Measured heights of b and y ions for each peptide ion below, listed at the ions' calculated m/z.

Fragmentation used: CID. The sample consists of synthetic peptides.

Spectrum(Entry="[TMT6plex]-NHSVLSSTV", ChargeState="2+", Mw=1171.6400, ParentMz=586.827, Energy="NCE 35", data=[
    (219.134,8,"y2"),
    (306.166,8,"y3"),
    (334.190,15,"b4++"),
    (344.213,5,"b1"),
    (390.732,69,"b5++"),
    (393.198,8,"y4"),
    (415.224,3,"y8++"),
    (434.248,100,"b6++"),
    (477.764,28,"b7++"),
    (481.272,10,"b2"),
    (506.282,33,"y5"),
    (528.288,90,"b8++"),
    (568.304,10,"b3"),
    (605.350,5,"y6"),
    (667.372,51,"b4"),
    (692.383,5,"y7"),
    (780.457,72,"b5"),
    (867.489,26,"b6"),
    (954.521,10,"b7")
])

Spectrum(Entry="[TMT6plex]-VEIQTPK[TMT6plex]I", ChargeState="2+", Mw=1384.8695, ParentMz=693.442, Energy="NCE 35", data=[
    (329.239,26,"b1"),
    (458.281,78,"b2"),
    (489.360,7,"y2"),
    (571.365,42,"b3"),
    (586.413,100,"y3"),
    (627.895,71,"b7++"),
    (687.460,25,"y4"),
    (699.424,23,"b4"),
    (800.472,55,"b5"),
    (815.519,40,"y5"),
    (897.524,2,"b6"),
    (928.603,43,"y6"),
    (1057.646,49,"y7")
])

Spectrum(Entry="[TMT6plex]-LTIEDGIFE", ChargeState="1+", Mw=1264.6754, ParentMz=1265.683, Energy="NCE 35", data=[
    (444.302,8,"b2"),
    (557.386,10,"b3"),
    (686.429,21,"b4"),
    (801.456,100,"b5"),
    (858.477,57,"b6"),
    (971.561,89,"b7"),
    (1118.630,54,"b8")
])

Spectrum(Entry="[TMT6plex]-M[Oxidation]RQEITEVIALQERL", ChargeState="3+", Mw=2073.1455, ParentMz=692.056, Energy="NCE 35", data=[
    (471.293,25,"y8++"),
    (535.814,38,"y9++"),
    (545.304,25,"y4"),
    (567.295,38,"b7++"),
    (616.829,38,"b8++"),
    (642.880,100,"y11++"),
    (658.388,38,"y5"),
    (661.365,38,"b3"),
    (673.371,88,"b9++"),
    (708.890,12,"b10++"),
    (729.425,38,"y6"),
    (829.461,12,"b12++"),
    (842.509,25,"y7"),
    (893.982,25,"b13++"),
    (941.578,25,"y8")
])

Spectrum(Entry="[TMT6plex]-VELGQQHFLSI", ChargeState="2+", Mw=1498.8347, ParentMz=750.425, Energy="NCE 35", data=[
    (329.239,2,"b1"),
    (458.281,5,"b2"),
    (479.286,1,"y4"),
    (511.285,82,"b7++"),
    (571.365,37,"b3"),
    (584.819,84,"b8++"),
    (616.345,6,"y5"),
    (628.387,4,"b4"),
    (641.361,100,"b9++"),
    (684.877,40,"b10++"),
    (756.445,6,"b5"),
    (884.504,33,"b6"),
    (929.484,2,"y8"),
    (1021.563,11,"b7"),
    (1042.568,2,"y9"),
    (1168.631,1,"b8")
])

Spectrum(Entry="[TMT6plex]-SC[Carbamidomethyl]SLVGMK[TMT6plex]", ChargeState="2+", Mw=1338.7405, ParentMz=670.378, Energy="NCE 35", data=[
    (317.202,8,"b1"),
    (376.276,28,"y1"),
    (432.265,3,"y6++"),
    (477.233,10,"b2"),
    (507.316,15,"y2"),
    (564.265,100,"b3"),
    (663.406,26,"y4"),
    (677.349,31,"b4"),
    (776.417,60,"b5"),
    (833.439,19,"b6"),
    (863.522,18,"y6"),
    (964.479,16,"b7"),
    (1023.553,14,"y7")
])